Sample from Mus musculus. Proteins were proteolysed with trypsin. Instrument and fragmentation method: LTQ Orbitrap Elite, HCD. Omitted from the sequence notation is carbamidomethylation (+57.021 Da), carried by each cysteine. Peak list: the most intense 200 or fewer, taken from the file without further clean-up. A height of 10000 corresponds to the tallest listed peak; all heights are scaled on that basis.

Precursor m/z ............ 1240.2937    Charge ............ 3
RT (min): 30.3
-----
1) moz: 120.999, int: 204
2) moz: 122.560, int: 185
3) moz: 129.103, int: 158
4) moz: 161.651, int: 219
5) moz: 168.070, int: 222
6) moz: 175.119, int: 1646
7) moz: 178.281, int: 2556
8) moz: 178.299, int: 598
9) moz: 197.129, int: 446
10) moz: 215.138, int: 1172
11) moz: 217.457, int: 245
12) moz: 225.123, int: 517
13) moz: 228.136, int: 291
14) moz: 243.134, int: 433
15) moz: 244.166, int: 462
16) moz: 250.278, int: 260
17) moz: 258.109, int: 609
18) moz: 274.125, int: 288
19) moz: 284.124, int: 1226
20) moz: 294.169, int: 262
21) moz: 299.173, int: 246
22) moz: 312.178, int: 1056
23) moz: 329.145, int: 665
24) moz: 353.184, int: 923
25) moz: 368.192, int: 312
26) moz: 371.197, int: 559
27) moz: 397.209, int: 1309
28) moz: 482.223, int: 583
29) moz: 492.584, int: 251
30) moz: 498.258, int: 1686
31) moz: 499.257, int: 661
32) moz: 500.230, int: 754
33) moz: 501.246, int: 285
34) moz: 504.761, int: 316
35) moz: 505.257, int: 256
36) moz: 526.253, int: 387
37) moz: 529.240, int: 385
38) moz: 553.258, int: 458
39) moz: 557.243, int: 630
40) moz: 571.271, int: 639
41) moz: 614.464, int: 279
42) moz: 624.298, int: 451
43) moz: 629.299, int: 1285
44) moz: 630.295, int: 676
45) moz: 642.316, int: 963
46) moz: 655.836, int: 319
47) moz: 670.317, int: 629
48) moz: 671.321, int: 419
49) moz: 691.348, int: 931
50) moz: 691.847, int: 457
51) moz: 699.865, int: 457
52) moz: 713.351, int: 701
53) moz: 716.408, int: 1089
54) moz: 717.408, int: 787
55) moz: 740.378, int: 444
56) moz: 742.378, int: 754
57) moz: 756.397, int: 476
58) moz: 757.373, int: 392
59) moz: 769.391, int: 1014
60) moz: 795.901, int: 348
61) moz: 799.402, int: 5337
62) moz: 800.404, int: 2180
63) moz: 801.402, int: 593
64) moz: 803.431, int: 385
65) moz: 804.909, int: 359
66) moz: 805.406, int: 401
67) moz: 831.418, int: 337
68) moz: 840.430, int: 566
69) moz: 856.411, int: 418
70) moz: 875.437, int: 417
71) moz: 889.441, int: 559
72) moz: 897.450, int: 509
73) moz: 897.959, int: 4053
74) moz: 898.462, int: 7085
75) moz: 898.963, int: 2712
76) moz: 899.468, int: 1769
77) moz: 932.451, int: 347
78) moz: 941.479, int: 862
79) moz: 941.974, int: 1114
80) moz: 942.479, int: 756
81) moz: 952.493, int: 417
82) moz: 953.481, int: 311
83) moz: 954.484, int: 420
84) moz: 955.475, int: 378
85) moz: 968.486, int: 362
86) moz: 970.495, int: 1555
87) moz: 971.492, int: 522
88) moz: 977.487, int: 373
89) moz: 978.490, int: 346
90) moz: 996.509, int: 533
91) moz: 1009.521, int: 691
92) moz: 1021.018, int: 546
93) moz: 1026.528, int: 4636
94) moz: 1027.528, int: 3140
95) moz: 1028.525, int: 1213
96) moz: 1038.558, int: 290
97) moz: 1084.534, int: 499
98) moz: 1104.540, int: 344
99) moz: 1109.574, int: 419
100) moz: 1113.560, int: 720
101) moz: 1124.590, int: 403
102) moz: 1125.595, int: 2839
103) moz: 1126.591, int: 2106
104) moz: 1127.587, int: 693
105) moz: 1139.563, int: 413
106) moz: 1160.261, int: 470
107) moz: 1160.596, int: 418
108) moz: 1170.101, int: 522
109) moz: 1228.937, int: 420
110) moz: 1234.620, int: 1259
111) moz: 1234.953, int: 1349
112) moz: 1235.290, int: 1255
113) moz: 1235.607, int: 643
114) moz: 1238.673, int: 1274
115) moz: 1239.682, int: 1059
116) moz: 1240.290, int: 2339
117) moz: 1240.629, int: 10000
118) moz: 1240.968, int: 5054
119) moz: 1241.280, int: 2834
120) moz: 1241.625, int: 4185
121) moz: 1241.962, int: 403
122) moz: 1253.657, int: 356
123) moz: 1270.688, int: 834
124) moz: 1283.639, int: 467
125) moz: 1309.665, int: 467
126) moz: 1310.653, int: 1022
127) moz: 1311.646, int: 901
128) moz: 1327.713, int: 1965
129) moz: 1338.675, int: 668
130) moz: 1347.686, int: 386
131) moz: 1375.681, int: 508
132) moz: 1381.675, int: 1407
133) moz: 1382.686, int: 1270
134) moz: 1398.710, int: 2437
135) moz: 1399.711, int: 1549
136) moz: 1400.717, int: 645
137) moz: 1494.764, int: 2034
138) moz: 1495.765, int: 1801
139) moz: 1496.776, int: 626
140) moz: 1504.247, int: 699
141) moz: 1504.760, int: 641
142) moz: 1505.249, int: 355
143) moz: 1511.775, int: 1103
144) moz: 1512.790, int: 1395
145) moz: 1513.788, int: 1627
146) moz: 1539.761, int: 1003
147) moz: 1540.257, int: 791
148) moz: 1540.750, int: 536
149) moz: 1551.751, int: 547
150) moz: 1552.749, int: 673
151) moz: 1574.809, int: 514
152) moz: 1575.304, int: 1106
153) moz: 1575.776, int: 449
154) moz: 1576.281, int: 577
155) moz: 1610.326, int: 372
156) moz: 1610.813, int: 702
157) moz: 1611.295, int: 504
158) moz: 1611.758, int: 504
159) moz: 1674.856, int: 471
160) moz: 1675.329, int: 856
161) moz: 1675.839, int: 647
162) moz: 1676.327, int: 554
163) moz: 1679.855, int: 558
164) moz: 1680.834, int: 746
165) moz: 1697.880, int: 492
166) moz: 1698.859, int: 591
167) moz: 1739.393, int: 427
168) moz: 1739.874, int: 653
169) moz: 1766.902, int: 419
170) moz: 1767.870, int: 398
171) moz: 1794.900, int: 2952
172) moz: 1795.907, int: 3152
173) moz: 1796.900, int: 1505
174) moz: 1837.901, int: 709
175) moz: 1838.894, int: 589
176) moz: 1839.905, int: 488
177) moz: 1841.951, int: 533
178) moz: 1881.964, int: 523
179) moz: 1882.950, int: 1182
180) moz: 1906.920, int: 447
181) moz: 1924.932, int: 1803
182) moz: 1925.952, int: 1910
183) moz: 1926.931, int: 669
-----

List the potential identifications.
1. EIQEAAATRGPWALGGASASPGELCLVQVGLMWHR | near certain, 99%

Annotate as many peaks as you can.
y1 175.119; a2 215.138; b2-H2O 225.123; int. VQ 228.136; b2 243.134; int. QE 258.109; int. PGE 284.124; y2-H2O 294.169; int. ALGG 299.173; y2 312.178; int. QEA 329.145; b3-H2O 353.184; b3 371.197; int. PGEL 397.209; b4-H2O 482.223; y3 498.258; y3 M+1 499.257; b4 500.230; int. CLVQ 501.246; b10-H2O²⁺ 505.257; b5-H2O 553.258; int. PGELC 557.243; b5 571.271; b6-H2O 624.298; y4 629.299; b6 642.316; b12²⁺ 655.836; b13²⁺ 691.348; b13²⁺ M+1 691.847; y11²⁺ 699.865; b7 713.351; y5 742.378; y12²⁺ 756.397; b16-H2O²⁺ 795.901; y6 799.402; y6 M+1 800.404; y6 M+2 801.402; b16²⁺ 804.909; b16²⁺ M+1 805.406; b17-H2O²⁺ 831.418; b17²⁺ 840.430; b18-NH3²⁺ 875.437; y15-NH3²⁺ 889.441; y15²⁺ 897.959; y7 898.462; y7 M+1 899.468; y16²⁺ 941.479; y16²⁺ M+1 941.974; y16²⁺ M+2 942.479; b9-H2O 952.493; b9-NH3 953.481; b20-NH3²⁺ 954.484; y17-NH3²⁺ 968.486; b9 970.495; b9 M+1 971.492; b10-H2O 1009.521; y8 1026.528; y8 M+1 1027.528; y8 M+2 1028.525; y20²⁺ 1084.534; b23²⁺ 1104.540; b11 1124.590; y9 1125.595; y9 M+1 1126.591; y9 M+2 1127.587; p-NH3³⁺ 1234.620; p-NH3³⁺ M+1 1234.953; p-NH3³⁺ M+2 1235.290; y10 1238.673; y10 M+1 1239.682; p³⁺ 1240.290; p³⁺ M+1 1240.629; p³⁺ M+2 1240.968; b12 1310.653; b12 M+1 1311.646; b27-NH3²⁺ 1338.675; b13 1381.675; b13 M+1 1382.686; y11 1398.710; y11 M+1 1399.711; y11 M+2 1400.717; b14 1494.764; b14 M+1 1495.765; b14 M+2 1496.776; y12 1511.775; y12 M+1 1512.790; y12 M+2 1513.788; y30²⁺ 1574.809; y30²⁺ M+1 1575.304; y31²⁺ 1610.326; b32²⁺ 1611.295; y32²⁺ 1674.856; b17 1679.855; y14-NH3 1680.834; y14 1697.880; b18 1766.902; y15 1794.900; y15 M+1 1795.907; y15 M+2 1796.900; b19 1837.901; b19 M+1 1838.894; b19 M+2 1839.905; y16 1881.964; b20-H2O 1906.920; b20 1924.932

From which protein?
Tudor domain-containing protein 6 (Tdrd6, P61407), residues 49 to 83.

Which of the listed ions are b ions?
b2, b3, b4, b5, b6, b7, b9, b11, b12, b13, b14, b16, b17, b18, b19, b20, b23 and b32.

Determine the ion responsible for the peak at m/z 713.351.
mz=713.351; ion=b7; description=the first 7 residues (EIQEAAA), charge 1+

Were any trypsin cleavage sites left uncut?
n = 1; after R9.